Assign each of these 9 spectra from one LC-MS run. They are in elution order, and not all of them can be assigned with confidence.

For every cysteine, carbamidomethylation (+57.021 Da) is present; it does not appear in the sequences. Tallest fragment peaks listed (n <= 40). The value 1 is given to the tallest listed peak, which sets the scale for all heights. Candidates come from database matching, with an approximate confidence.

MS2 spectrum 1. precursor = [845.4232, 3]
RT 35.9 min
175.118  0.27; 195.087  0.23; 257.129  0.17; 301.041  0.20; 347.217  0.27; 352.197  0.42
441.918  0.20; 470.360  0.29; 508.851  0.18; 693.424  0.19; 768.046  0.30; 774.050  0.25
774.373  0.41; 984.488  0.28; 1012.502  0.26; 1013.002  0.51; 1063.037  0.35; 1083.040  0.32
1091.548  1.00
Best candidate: TLHGTGGPGYFLSPEPNDRPHKR as its M+1 isotope (confidence 0.60) or something else (confidence 0.40)
Peak identities:
1091.55	y20++
1013.00	y18++ isotope
352.20	b3
1063.04	y19++
1083.04	y20-NH3++
175.12	y1
347.22	y5++
1012.50	y18++
195.09	internal-HG
693.42	y5

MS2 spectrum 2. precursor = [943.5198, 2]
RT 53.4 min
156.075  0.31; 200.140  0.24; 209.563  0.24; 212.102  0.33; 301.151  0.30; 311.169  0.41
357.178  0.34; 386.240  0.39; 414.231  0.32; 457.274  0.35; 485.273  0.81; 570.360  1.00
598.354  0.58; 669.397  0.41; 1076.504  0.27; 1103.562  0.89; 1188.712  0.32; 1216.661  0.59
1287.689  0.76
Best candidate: KGDIAIAISTSGNSPNVLK as its M+1 isotope (confidence 0.90)
Peak identities:
570.36	y5
1103.56	y11
485.27	b5
1287.69	y13
1216.66	y12
598.35	b6
311.17	internal-PNV
669.40	b7
386.24	a4
457.27	a5
357.18	internal-GDIA
212.10	internal-PN
414.23	b4
301.15	b3

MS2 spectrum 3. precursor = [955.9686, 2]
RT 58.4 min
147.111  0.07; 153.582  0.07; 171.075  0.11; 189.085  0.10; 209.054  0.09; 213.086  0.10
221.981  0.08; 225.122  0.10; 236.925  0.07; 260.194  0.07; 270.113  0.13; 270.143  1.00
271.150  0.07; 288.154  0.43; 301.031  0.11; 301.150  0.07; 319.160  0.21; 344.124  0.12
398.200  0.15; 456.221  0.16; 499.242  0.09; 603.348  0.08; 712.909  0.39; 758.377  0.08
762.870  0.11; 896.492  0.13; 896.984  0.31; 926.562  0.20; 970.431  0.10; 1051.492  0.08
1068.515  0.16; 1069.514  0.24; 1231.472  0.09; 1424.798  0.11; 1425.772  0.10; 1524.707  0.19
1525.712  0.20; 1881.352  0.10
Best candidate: STVVPDMIGHTFAVHN[Deamidated]GK (confidence 0.80) or something else (confidence 0.20)
Peak identities:
270.14	b3-H2O
288.15	b3
319.16	y3
1525.71	y14 isotope
1524.71	y14
456.22	y4
1068.52	y10
344.12	internal-PDM
171.08	b2-H2O
762.87	y14++
213.09	internal-PD
189.09	b2
1051.49	y10-NH3
301.15	y3-H2O
147.11	y1

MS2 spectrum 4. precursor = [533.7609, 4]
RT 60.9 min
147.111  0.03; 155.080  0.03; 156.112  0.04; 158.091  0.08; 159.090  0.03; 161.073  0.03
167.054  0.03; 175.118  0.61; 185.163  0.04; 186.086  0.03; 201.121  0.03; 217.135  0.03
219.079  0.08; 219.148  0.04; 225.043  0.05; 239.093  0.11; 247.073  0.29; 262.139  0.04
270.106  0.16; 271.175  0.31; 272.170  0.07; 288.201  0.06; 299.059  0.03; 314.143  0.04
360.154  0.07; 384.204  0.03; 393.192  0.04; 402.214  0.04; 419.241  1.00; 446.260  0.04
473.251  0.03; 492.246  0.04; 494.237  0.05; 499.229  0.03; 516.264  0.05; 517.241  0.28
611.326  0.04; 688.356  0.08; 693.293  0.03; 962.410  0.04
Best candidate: YHHTFEFVPGDIGGQAIDK as its M+1 isotope (confidence 0.80) or something else (confidence 0.20)
Peak identities:
688.36	y7
262.14	y2
962.41	b7
446.26	y4
147.11	y1

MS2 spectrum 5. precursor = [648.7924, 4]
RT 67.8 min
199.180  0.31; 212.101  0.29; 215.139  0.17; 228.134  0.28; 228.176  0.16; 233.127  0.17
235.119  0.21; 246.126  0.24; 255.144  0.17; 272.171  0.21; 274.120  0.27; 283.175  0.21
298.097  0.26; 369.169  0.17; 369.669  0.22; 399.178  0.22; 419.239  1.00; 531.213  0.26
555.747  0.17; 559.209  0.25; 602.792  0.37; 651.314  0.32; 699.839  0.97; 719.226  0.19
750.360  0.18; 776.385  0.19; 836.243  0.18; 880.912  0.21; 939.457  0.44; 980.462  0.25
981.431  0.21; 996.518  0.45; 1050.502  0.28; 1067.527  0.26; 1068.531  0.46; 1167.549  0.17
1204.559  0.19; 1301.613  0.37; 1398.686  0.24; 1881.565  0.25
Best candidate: LCFNHCPYTPPHQYELDFPR as its M+1 isotope (confidence 0.95)
Peak identities:
419.24	y3
699.84	y11++
1068.53	y8 isotope
939.46	y7
1301.61	y10
602.79	y9++
651.31	y10++
1050.50	y8-NH3
274.12	b2
298.10	internal-HC
1067.53	y8
559.21	internal-CFNH
1398.69	y11
246.13	a2
399.18	internal-FNH
235.12	internal-PH
272.17	y2
1204.56	y9
776.39	y6
750.36	y12++
255.14	y2-NH3

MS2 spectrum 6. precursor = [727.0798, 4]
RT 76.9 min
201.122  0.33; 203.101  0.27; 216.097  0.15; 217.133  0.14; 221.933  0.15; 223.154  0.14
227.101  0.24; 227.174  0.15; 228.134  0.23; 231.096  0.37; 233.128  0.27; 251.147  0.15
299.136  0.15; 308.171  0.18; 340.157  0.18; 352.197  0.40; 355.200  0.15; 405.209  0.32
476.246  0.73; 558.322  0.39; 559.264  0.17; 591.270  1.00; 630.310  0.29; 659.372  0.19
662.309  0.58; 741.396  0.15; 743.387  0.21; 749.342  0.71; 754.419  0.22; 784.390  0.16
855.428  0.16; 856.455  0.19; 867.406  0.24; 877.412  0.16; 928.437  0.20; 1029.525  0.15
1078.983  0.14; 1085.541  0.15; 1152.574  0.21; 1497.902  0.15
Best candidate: FPASVHFEGLMTHLADTDGESADATER as its M+1 isotope (confidence 0.90)
Peak identities:
591.27	y5
476.25	y4
749.34	y7
662.31	y6
352.20	internal-THL
405.21	y3
784.39	b14++
355.20	internal-PASV
1085.54	b10
217.13	a2

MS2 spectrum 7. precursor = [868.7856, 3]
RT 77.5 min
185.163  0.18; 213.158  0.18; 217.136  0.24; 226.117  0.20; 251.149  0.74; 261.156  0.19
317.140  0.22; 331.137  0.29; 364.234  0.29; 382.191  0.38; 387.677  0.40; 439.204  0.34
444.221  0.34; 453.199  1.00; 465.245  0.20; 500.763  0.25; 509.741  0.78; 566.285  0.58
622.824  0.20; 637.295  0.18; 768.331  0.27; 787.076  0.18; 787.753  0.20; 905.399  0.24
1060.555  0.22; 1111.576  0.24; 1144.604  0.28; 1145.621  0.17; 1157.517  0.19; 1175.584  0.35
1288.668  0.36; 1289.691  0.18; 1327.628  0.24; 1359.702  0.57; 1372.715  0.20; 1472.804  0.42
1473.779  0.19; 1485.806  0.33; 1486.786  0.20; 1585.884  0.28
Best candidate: LMHGEEAHLLLALDDEERASLLK as its M+1 isotope (confidence 0.90)
Peak identities:
453.20	b8++
509.74	b9++
251.15	internal-HL
566.29	b10++
1359.70	y12
1472.80	y13
382.19	b3
1288.67	y11
1175.58	y10
444.22	internal-ERAS
439.20	b4
364.23	internal-HLL
1585.88	y14
768.33	b7
905.40	b8
217.14	a2
1111.58	y20++
1060.56	y9
622.82	b11++
787.08	y21+++

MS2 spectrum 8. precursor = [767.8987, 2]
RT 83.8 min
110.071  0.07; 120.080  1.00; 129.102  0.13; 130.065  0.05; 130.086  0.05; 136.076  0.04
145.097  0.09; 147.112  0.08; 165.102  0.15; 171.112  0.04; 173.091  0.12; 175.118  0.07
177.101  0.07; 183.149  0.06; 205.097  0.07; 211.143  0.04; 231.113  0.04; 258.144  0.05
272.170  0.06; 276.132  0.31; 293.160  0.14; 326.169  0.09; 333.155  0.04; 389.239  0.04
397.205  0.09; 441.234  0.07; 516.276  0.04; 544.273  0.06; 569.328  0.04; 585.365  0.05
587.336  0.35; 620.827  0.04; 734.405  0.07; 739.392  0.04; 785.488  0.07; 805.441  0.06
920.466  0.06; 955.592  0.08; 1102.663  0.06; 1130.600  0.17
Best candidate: AGFQPLDAFPTLEK as its M+1 isotope (confidence 0.99)
Peak identities:
120.08	immonium F
587.34	y5
276.13	b3
1130.60	y10
129.10	y1-H2O
397.21	internal-PLDA
326.17	internal-PLD
147.11	y1
734.41	y6
205.10	internal-GF
441.23	internal-PTLE
177.10	internal-GF-CO
183.15	internal-PL-CO
544.27	internal-PLDAF
920.47	y8
805.44	y7
130.09	y1-NH3
258.14	y2-H2O
569.33	y5-H2O
389.24	y3
620.83	y11-H2O++
211.14	internal-PL
333.16	internal-GFQ

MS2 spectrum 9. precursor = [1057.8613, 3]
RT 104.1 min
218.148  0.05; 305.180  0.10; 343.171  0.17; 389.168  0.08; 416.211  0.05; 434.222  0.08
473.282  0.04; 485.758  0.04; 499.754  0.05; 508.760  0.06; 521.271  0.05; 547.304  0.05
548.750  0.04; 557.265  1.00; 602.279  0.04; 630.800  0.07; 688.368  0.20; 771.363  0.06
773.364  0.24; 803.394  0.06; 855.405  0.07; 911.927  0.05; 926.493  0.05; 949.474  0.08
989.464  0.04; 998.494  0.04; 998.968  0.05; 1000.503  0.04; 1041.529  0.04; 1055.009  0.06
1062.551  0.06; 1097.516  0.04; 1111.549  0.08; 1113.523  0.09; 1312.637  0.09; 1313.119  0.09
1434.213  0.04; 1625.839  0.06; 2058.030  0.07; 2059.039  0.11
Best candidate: RADGREEALN[Deamidated]FVADYLSSLITATEIESAK as its M+1 isotope (confidence 0.90)
Peak identities:
557.27	b10++
773.36	b14++
343.17	b3
2059.04	y19 isotope
305.18	y3
1312.64	b24++
1113.52	b10
1111.55	b20++
434.22	y4
949.47	y9
2058.03	y19
630.80	b11++
1062.55	y10
1055.01	b19++
1625.84	y15
218.15	y2
416.21	y4-H2O
547.30	y5
499.75	b9++
548.75	b10-NH3++
989.46	b18-H2O++
998.49	b9

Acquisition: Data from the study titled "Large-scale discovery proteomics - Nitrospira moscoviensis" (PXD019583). In terms of species, the sample is from Nitrospira moscoviensis. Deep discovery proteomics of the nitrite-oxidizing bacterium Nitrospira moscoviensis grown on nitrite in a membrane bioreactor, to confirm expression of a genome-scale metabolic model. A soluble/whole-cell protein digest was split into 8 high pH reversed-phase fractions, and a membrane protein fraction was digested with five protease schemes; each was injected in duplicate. Sample details: run type: fraction series; strain: M-1; genome: NZ_CP011801.1; material: cells; medium: NOB mineral salts medium with nitrite; setting: membrane bioreactor, steady state; extract: soluble protein fraction, high pH reversed-phase fractionated; fraction: high pH fraction 6. The proteins underwent trypsin digestion. The peptides were measured on Q Exactive.